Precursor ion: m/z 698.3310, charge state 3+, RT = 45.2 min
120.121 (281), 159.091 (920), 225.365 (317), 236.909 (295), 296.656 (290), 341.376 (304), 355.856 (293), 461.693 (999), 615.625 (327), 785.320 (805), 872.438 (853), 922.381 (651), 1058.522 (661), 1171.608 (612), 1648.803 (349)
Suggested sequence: RGLETTVDWLHEYAC(+57.02)SR
Conf.: 90%
Modifications: carbamidomethylation on C15
Molecular formula: C90H137N27O29S
Calculated mass: 2091.9796 Da
Mass error: -4.0 ppm
Share of listed intensity explained: 69%
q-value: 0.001
From protein: Leucine--tRNA ligase (lars-1, Q09996)
Location: 560-576
Species: Caenorhabditis elegans
Order not shown by the fragments: R1-D8, E12-R17
Fragment matches: y(6) at 785.32, y(7) at 922.38, y(7)++ at 461.69, b(8) at 872.44, b(9) at 1058.52, b(10) at 1171.61, imm(W) at 159.09

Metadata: Material from Caenorhabditis elegans was analysed. Experimental condition: material: embryos; treatment: heat stress (26 °C); extract: GFP-Trap immunoprecipitation. The digesting enzyme was trypsin. Recorded with HCD fragmentation (instrument: Orbitrap Exploris 480).